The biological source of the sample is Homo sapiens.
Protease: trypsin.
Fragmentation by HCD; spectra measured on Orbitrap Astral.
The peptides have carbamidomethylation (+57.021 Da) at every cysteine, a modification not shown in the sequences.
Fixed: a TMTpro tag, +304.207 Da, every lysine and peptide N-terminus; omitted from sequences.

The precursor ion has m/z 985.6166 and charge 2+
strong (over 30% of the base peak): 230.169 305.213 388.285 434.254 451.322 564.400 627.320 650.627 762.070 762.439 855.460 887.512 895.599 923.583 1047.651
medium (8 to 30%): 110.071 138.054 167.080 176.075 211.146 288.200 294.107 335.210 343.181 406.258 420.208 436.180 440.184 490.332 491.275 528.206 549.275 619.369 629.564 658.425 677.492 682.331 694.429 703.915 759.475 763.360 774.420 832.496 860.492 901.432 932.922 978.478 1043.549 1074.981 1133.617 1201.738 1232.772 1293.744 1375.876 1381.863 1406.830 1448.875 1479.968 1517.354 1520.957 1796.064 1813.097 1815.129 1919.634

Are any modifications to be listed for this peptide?
No modification to report.

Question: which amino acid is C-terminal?
Lysine, symbol K.

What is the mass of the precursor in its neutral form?
1969.219 Da, the result of (m/z minus 1.00728) times 2.

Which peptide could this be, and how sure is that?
{"EGKPCIIIK": 0.99}

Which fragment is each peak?
m/z 451.322: y1
m/z 564.400: y2
m/z 677.492: y3
m/z 1047.651: y6
m/z 1479.968: y7
m/z 434.254: b1
m/z 491.275: b2
m/z 923.583: b3
m/z 1293.744: b6
m/z 1406.830: b7
m/z 703.915: b7^2
m/z 406.258: a1
m/z 895.599: a3
m/z 305.213: intact tag